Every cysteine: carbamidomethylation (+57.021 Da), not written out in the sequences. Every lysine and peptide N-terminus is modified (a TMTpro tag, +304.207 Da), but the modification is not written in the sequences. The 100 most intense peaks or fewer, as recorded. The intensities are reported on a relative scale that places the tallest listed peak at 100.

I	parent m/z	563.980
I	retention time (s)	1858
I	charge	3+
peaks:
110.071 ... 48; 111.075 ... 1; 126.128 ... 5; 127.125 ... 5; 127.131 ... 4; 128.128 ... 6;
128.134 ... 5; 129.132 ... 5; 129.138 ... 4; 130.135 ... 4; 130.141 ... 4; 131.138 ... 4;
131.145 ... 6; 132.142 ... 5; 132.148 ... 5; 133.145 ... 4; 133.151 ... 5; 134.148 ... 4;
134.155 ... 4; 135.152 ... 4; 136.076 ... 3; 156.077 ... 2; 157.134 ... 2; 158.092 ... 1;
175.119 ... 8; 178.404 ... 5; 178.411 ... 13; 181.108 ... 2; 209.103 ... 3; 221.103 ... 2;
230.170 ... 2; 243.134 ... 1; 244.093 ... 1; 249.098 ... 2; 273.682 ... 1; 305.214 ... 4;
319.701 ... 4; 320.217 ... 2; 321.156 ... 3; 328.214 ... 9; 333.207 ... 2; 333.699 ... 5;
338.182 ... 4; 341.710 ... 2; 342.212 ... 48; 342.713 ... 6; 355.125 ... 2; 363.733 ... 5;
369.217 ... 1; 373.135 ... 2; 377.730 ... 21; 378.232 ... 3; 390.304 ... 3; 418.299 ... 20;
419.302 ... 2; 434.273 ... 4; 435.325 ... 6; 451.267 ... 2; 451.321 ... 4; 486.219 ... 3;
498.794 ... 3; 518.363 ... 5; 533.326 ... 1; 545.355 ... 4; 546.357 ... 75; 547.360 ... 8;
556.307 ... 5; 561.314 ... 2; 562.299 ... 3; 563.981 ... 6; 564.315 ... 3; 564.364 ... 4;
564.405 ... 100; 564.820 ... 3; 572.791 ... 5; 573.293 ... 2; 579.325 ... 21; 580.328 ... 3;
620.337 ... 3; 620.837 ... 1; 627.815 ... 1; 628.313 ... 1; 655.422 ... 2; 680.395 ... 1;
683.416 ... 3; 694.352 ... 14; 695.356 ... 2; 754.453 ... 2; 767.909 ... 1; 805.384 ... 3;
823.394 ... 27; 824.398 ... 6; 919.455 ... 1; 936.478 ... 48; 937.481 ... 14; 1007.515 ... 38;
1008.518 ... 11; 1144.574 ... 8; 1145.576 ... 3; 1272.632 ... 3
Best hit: LQHALEDQIYR
Chance of being right: 99%
Other contenders: none close
Explained intensity: 78%
Bond coverage: 10 of 10
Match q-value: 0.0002
From protein: Nonsense-mediated mRNA decay factor SMG8 (SMG8, Q8ND04)
Protein's organism: Homo sapiens
Neutral mass: 1688.918 Da
Residues the ladder does not order: none
Fragment assignments:
mz,ion
175.12,y1
338.18,y2
451.27,y3
579.33,y4
694.35,y5
823.39,y6
936.48,y7
1007.52,y8
1144.57,y9
572.79,y9++
1272.63,y10
418.30,b1
546.36,b2
683.42,b3
342.21,b3++
754.45,b4
377.73,b4++
434.27,b5++
498.79,b6++
556.31,b7++
620.34,b8++
158.09,y1-NH3
321.16,y2-NH3
561.31,y4-H2O
562.30,y4-NH3
805.38,y6-H2O
919.46,y7-NH3
627.82,y10-H2O++
333.21,b3-H2O++
333.70,b3-NH3++
369.22,b4-NH3++
390.30,a1
518.36,a2
655.42,a3
563.98,parent+++
181.11,internal HA-CO
209.10,internal HA
243.13,internal LE
244.09,internal DQ
355.13,internal EDQ-H2O
373.14,internal EDQ
486.22,internal LEDQ
110.07,imm. H
136.08,imm. Y
305.21,cleaved tag
126.13,reporter
127.13,reporter
127.13,reporter
128.13,reporter
128.13,reporter
129.13,reporter
129.14,reporter
130.14,reporter
130.14,reporter
131.14,reporter
131.15,reporter
132.14,reporter
132.15,reporter
133.15,reporter
133.15,reporter
134.15,reporter
134.16,reporter
135.15,reporter
111.08,imm. H iso1
342.71,b3++ iso1
378.23,b4++ iso1
419.30,b1 iso1
547.36,b2 iso1
564.32,parent+++ iso1
573.29,y9++ iso1
580.33,y4 iso1
620.84,b8++ iso1
628.31,y10-H2O++ iso1
695.36,y5 iso1
824.40,y6 iso1
937.48,y7 iso1
1008.52,y8 iso1
1145.58,y9 iso1

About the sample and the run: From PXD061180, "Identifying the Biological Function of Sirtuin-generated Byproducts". The sample originates from Homo sapiens. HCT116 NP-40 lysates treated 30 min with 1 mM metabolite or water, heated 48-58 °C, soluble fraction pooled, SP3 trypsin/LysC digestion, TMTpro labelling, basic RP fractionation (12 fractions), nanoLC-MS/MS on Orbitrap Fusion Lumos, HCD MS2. The sample: strain: HCT116; material: cell lysate; extract: soluble fraction after 48-58 °C heat gradient; multiplexed treatments: water control, O-acetyl-ADP-ribose, ADP-ribose, nicotinamide, NAD, AMP (1 mM each). Digested with trypsin. For these measurements the instrument was Orbitrap Fusion Lumos and fragmentation was done by HCD.